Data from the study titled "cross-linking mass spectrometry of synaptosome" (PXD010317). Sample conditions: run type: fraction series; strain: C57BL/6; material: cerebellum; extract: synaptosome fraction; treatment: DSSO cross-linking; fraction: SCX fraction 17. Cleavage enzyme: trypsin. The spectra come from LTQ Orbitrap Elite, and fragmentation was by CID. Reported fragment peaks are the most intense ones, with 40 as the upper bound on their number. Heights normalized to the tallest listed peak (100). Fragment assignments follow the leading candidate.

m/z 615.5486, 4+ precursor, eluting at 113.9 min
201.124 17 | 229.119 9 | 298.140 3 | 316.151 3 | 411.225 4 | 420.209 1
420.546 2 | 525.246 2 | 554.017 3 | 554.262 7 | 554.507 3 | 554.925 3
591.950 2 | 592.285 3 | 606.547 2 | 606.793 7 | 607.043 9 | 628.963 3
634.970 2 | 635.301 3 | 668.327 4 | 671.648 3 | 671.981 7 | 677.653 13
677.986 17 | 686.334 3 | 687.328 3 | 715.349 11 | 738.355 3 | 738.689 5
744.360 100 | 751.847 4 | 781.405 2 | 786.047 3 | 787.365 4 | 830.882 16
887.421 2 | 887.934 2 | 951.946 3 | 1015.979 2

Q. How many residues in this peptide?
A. Peptide length = 21 residues.

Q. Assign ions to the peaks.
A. y10³⁺ 420.209, y11²⁺ +D 687.328, y12²⁺ +E 751.847, y13²⁺ +A 787.365, y13³⁺ 525.246, y14²⁺ +S 830.882, y14³⁺ 554.262, y15²⁺ +I 887.421, y15³⁺ 591.950, y16²⁺ +E 951.946, y16³⁺ 634.970, y17²⁺ +Q 1015.979, y17³⁺ 677.653, y18³⁺ +L 715.349, y19³⁺ +S 744.360, b2 +DL 229.119, b3 +S 316.151, b6 +LQE 686.334, b3-H2O 298.140, b4-H2O 411.225, b6-H2O 668.327, b7-H2O 781.405, a2 201.124, y10³⁺ M+1 420.546, y15³⁺ M+1 592.285, y16³⁺ M+1 635.301, y17³⁺ M+1 677.986

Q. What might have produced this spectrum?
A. DLSLQEISAEDMAFREGHPWK (confidence 99%)

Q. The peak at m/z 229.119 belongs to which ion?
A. What appears at m/z 229.119 is b2, namely the first 2 residues (DL), charge 1+.

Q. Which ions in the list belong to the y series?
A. y10, y11, y12, y13, y14, y15, y16, y17, y18 and y19.

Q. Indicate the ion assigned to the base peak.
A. The signal at m/z 744.360 is annotated y19³⁺: the last 19 residues (SLQEISAEDMAFREGHPWK), charge 3+.

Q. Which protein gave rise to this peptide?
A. Ermin (Ermn, Q5EBJ4), residues 96 to 116.